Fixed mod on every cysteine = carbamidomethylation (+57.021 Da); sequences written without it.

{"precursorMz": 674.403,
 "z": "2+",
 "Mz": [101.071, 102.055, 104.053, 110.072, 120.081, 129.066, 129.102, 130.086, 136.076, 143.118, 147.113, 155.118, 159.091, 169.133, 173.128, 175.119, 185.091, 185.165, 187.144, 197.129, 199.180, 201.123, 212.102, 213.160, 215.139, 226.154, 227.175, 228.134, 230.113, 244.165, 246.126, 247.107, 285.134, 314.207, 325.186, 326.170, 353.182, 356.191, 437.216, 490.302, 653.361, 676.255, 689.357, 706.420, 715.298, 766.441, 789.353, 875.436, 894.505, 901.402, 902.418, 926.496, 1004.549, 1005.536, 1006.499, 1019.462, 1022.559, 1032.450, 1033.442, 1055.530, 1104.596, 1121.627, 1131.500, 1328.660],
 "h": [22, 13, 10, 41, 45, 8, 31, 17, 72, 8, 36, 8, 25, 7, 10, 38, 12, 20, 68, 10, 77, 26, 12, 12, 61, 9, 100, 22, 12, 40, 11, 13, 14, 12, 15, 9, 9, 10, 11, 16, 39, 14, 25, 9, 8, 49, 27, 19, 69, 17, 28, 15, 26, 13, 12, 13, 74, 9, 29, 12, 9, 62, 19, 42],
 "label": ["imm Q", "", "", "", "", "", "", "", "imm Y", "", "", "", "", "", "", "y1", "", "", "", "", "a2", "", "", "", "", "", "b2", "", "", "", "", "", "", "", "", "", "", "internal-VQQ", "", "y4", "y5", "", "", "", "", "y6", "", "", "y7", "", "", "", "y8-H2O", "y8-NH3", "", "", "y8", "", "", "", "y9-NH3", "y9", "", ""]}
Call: ILVQQLYTTLR
Probability: 99%
Matched intensity: 41% | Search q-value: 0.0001 | Organism: Danio rerio | Measured neutral mass: 1346.791 Da

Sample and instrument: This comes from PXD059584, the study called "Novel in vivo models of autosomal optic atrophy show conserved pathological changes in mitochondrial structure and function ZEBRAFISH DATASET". Species sampled: Danio rerio. Digested with trypsin. Mass spectrometer used: Q Exactive. Processing: isotope clusters collapsed and converted to charge 1; other peaks left as measured.